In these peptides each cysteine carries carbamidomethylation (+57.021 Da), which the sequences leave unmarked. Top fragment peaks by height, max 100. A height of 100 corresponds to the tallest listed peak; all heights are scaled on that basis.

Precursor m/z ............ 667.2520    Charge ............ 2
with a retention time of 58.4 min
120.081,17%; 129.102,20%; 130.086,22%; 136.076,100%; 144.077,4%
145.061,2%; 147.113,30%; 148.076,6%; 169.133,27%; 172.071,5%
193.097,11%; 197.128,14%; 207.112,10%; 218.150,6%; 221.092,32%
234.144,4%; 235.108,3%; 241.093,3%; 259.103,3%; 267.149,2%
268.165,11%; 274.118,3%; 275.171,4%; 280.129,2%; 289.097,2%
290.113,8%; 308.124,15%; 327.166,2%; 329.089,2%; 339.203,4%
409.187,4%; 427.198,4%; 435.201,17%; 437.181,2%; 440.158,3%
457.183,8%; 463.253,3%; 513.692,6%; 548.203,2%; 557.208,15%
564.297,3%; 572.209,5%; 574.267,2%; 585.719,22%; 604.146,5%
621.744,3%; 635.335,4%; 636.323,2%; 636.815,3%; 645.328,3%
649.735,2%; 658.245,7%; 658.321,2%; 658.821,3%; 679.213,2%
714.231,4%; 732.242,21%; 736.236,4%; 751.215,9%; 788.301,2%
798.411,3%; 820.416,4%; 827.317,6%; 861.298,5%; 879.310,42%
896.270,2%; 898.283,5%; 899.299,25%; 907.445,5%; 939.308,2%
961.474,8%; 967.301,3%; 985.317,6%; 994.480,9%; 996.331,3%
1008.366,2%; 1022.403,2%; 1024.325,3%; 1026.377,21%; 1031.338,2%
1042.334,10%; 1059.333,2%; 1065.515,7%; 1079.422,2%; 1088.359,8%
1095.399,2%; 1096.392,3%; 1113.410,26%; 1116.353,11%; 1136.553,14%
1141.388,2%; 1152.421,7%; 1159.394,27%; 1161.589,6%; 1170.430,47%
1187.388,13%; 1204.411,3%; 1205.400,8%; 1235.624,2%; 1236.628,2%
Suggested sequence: YGSFFCDCGAK + a sodium ion in place of a proton (+21.982 Da) (site open) (confidence 90%)
Annotation: 136.076 -> imm(Y) | 1170.430 -> y(10) | 879.310 -> y(7) | 221.092 -> b(2) | 147.113 -> y(1) | 1159.394 -> a(10) | 1113.410 -> y(9) | 899.299 -> b(7) | 130.086 -> y(1)-NH3 | 585.719 -> y(10)²⁺ | 732.242 -> y(6) | 1026.377 -> y(8) | 129.102 -> y(1)-H2O | 435.201 -> y(4) | 120.081 -> imm(F) | 557.208 -> y(9)²⁺ | 308.124 -> b(3) | 1187.388 -> b(10) | 1116.353 -> b(9) | 193.097 -> a(2) | 207.112 -> int(SF-CO) | 1088.359 -> a(9) | 290.113 -> b(3)-H2O | 658.245 -> parent-H2O²⁺ | 1152.421 -> y(10)-H2O | 218.150 -> y(2) | 513.692 -> y(8)²⁺ | 572.209 -> y(5) | 861.298 -> y(7)-H2O | 275.171 -> y(3) | 714.231 -> y(6)-H2O | 235.108 -> int(SF) | 440.158 -> y(7)²⁺ | 1096.392 -> y(9)-NH3 | 1095.399 -> y(9)-H2O | 145.061 -> int(GS) | 437.181 -> b(4)-H2O | 289.097 -> int(CGA) | 548.203 -> y(9)-H2O²⁺ | 280.129 -> a(3) | 1008.366 -> y(8)-H2O | 1031.338 -> a(8) | 1059.333 -> b(8)

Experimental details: enzyme=trypsin. MS2 spectra: HCD, acquired on Orbitrap Exploris 480.